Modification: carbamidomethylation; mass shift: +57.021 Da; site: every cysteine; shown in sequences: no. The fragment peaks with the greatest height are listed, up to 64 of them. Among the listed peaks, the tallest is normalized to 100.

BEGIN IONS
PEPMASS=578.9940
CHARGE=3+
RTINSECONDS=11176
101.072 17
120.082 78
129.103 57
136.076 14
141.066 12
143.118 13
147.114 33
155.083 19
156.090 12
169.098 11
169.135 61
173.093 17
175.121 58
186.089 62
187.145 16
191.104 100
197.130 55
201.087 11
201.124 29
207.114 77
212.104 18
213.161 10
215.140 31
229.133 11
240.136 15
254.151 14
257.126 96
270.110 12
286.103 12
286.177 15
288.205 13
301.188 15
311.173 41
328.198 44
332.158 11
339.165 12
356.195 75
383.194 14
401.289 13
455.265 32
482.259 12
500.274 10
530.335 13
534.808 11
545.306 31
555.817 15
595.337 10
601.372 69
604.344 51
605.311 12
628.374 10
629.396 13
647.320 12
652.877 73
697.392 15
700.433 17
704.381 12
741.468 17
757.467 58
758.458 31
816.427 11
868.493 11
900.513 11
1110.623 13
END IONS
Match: SFPVPPPGAQGVAELLR - 99%
Formula: C80H127N21O22; Calculated mass: 1733.9465 Da; Precursor mass error: +7.9 ppm; Source protein: Malonyl-CoA-acyl carrier protein transacylase, mitochondrial (MCAT, Q8IVS2); Location: 24-40; Species: Homo sapiens; Neutral mass: 1733.960 Da
Marked peaks: 257.126 (GAQ internal); 120.082 (imm(F)); 207.114 (a2); 356.195 (AQGV internal); 652.877 (y13++); 601.372 (y5); 757.467 (y7); 175.121 (y1); 604.344 (y12++); 700.433 (y6); 101.072 (imm(Q)); 555.817 (y11++); 301.188 (y5++); 401.289 (y3); 1110.623 (y11); 530.335 (y4); 288.205 (y2); 704.381 (b7-H2O); 868.493 (y8-NH3); 332.158 (b3); 595.337 (y12-H2O++)

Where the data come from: The sample was sourced from Homo sapiens. Conditions of this sample: method: Q Exactive, LC-MS/MS. Fragmented by HCD.